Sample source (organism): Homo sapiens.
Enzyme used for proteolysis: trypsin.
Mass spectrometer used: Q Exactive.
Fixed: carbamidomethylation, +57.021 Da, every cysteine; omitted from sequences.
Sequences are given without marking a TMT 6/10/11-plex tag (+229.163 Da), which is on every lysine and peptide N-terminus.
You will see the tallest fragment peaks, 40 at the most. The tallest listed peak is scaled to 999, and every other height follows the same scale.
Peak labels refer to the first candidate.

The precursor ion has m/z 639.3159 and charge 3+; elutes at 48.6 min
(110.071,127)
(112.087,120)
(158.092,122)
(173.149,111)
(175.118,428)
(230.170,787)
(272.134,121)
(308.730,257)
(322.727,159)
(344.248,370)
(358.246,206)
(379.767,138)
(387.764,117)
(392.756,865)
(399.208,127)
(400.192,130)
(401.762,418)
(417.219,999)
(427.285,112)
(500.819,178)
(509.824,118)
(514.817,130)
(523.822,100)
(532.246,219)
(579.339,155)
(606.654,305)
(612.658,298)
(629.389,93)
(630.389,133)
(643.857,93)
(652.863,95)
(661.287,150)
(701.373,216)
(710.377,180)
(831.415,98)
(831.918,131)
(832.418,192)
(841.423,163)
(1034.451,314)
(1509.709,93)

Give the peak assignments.
R-NH3 immonium 112.087
y(1)-NH3 158.092
y(1) 175.118
cleaved tag 230.170
y(2)-NH3 272.134
b(2)²⁺ 322.727
b(3)²⁺ 358.246
b(4)-H3PO4²⁺ 392.756
y(3)-H2O 399.208
y(3)-NH3 400.192
y(3) 417.219
b(6)-H3PO4²⁺ 514.817
y(4) 532.246
b(7)-H3PO4²⁺ 579.339
prec-H3PO4³⁺ 606.654
b(8)-H3PO4²⁺ 643.857
y(5) 661.287
b(9)-H3PO4²⁺ 701.373
y(8) 1034.451

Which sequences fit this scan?
GKAS(ph)PFEEDQNR (confident)

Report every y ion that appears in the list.
y1, y3, y4, y5 and y8.

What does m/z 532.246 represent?
The ion y(4) gives the peak at m/z 532.246; it corresponds to the last 4 residues (DQNR), charge 1+.

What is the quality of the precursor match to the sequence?
Theory gives m/z 639.3154; the error is then +0.8 ppm.

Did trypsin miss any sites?
1; cleavage was missed after K2.